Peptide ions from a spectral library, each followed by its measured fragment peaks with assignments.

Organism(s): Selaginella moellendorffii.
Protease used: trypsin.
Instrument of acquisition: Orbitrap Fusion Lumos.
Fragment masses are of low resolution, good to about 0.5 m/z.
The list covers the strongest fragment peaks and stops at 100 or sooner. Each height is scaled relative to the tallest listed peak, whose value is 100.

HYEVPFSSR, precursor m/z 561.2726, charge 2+
216.24 : 4 | 273.22 : 9 (a2) |
301.19 : 21 (b2) | 302.26 : 5 |
350.24 : 6 | 351.29 : 5 |
379.43 : 4 | 383.26 : 6 |
411.28 : 6 | 412.31 : 11 (b3-H2O) |
413.30 : 4 | 419.43 : 4 |
430.36 : 21 (b3) | 446.55 : 7 |
447.40 : 18 | 448.42 : 9 |
474.43 : 13 (b8++) | 475.51 : 12 |
476.42 : 4 | 493.10 : 4 |
494.90 : 4 | 501.49 : 3 |
503.79 : 6 | 505.32 : 10 |
517.48 : 4 | 520.79 : 6 |
526.25 : 14 | 529.47 : 23 (b4) |
530.49 : 6 (b4 isotope) | 532.31 : 6 |
534.85 : 7 | 538.04 : 6 |
539.26 : 7 | 540.32 : 4 |
542.40 : 6 | 543.54 : 83 |
544.52 : 9 | 545.62 : 6 |
546.53 : 5 | 547.49 : 5 |
549.23 : 21 | 550.04 : 6 |
551.59 : 39 | 552.65 : 100 (precursor-H2O++) |
553.50 : 8 | 554.76 : 9 |
579.61 : 18 | 593.48 : 35 (y5) |
594.52 : 10 (y5 isotope) | 603.69 : 5 |
604.57 : 8 | 627.47 : 4 |
646.48 : 5 | 647.72 : 6 |
660.20 : 5 | 668.75 : 16 |
669.65 : 5 | 676.57 : 5 |
692.52 : 21 (y6) | 693.59 : 9 (y6 isotope) |
694.54 : 38 | 696.51 : 12 |
697.56 : 5 | 703.66 : 4 |
706.56 : 5 | 707.51 : 4 |
717.72 : 4 | 724.23 : 17 |
725.16 : 6 | 733.31 : 98 |
734.22 : 27 | 735.30 : 4 |
759.69 : 4 | 760.54 : 12 |
761.57 : 5 | 764.49 : 5 |
774.54 : 4 | 803.56 : 4 (y7-H2O) |
807.63 : 6 | 810.68 : 7 |
821.58 : 61 (y7) | 822.56 : 30 (y7 isotope) |
835.65 : 4 | 836.62 : 6 |
837.67 : 5 | 859.65 : 9 |
860.70 : 7 | 887.58 : 8 |
901.73 : 4 | 902.72 : 4 |
919.58 : 4 | 922.80 : 9 |
947.83 : 10 | 948.76 : 4 |
949.79 : 5 | 954.71 : 4 |
958.60 : 16 | 973.78 : 6 |
984.70 : 37 (y8) | 985.71 : 17 (y8 isotope)
ID confidence: 0.95

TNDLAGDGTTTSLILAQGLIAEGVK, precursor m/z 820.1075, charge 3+
432.32 : 14 (y4) | 503.46 : 35 (y5) |
504.48 : 12 (y5 isotope) | 515.42 : 12 (b5) |
550.01 : 8 | 615.61 : 14 |
616.59 : 25 (y6) | 617.56 : 14 |
624.73 : 9 (b13++) | 681.18 : 66 (b14++) |
682.02 : 8 | 683.36 : 9 |
685.45 : 8 | 687.53 : 14 (b7) |
698.76 : 10 | 700.13 : 11 |
705.54 : 8 | 707.87 : 10 |
728.72 : 21 | 729.61 : 26 (y7) |
730.61 : 12 (y7 isotope) | 735.28 : 8 |
737.87 : 100 (b15++) | 738.73 : 27 |
749.94 : 8 | 755.50 : 10 |
763.31 : 8 | 764.39 : 11 |
771.78 : 8 | 772.92 : 24 |
773.71 : 30 | 776.10 : 9 |
780.94 : 11 | 786.01 : 12 |
786.68 : 73 (y8) | 787.71 : 41 (y8 isotope) |
788.49 : 12 | 789.29 : 13 |
791.15 : 9 | 794.69 : 8 |
796.55 : 17 | 797.69 : 8 |
798.63 : 12 | 802.26 : 40 |
803.24 : 18 | 805.72 : 16 |
808.66 : 14 | 809.47 : 10 |
810.83 : 23 | 811.74 : 10 |
865.85 : 72 (b18++) | 866.75 : 18 |
887.43 : 11 | 888.34 : 9 |
899.77 : 9 | 908.06 : 10 |
912.92 : 12 | 914.81 : 41 (y9) |
915.69 : 21 (y9 isotope) | 921.32 : 11 |
922.40 : 49 (b19++) | 923.21 : 16 |
963.95 : 20 | 969.69 : 11 |
972.98 : 24 (y20++) | 978.94 : 76 (b20++) |
979.78 : 19 | 985.78 : 45 (y10) |
986.85 : 27 (y10 isotope) | 999.99 : 8 |
1001.93 : 8 | 1008.04 : 16 |
1008.84 : 25 | 1014.50 : 37 (b21++) |
1015.39 : 17 | 1030.75 : 12 |
1047.95 : 9 | 1079.00 : 20 (b22++) |
1079.84 : 12 | 1081.46 : 9 |
1084.96 : 11 | 1098.91 : 25 (y11) |
1099.97 : 22 | 1101.05 : 11 |
1106.62 : 13 | 1107.62 : 28 |
1148.11 : 9 | 1157.04 : 99 (b24++) |
1157.78 : 20 | 1158.43 : 9 |
1212.07 : 12 | 1229.87 : 9 |
1247.86 : 22 (b13) | 1248.80 : 14 (b13 isotope) |
1342.98 : 10 | 1343.97 : 10 |
1360.93 : 34 (b14) | 1361.88 : 15 (b14 isotope) |
1362.95 : 11 | 1474.09 : 10
ID confidence: 0.99